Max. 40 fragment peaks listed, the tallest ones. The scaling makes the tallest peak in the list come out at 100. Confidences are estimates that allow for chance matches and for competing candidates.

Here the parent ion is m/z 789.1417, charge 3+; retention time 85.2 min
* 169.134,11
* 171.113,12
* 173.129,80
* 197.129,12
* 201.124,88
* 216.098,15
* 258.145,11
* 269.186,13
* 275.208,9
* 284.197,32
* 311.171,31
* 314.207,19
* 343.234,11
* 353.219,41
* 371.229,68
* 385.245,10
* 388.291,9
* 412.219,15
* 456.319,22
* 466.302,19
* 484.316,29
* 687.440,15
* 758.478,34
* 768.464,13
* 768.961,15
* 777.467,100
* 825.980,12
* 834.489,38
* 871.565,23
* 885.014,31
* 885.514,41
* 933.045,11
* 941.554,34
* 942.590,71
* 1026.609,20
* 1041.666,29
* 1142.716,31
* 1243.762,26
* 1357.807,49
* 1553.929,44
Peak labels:
169.134,internal PV-CO
171.113,internal IG
173.129,a2
197.129,internal PV
201.124,b2
216.098,internal TN
275.208,y2
284.197,internal LIG
311.171,internal NPV
314.207,b3
343.234,a4
353.219,b4-H2O
371.229,b4
385.245,internal GIIT
388.291,y3
412.219,internal TNPV
456.319,a5
466.302,b5-H2O
484.316,b5
687.440,y6
758.478,y7
768.464,y15-H2O++
768.961,y15-NH3++
777.467,y15++
825.980,y16-NH3++
834.489,y16++
871.565,y8
885.014,y17++
885.514,y17++ isotope
933.045,y18-NH3++
941.554,y18++
942.590,y9
1026.609,y20++
1041.666,y10
1142.716,y11
1243.762,y12
1357.807,y13
1553.929,y15
Call: SLIGIITNPVNTTVAIAAEVLKK
Estimated confidence: 99%
PTMs: none
Calculated monoisotopic mass: 2364.3992 Da
Precursor error: +1.7 ppm
Intensity explained: 98%
Bond coverage: 17 of 22
Neutral mass: 2364.403 Da
Order not fixed by the main ion series: S1-L2, P9-V10, A18-V20

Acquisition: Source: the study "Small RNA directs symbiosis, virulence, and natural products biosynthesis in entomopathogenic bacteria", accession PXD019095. Species: Photorhabdus laumondii. The sample was digested using trypsin. The instrument was Q Exactive.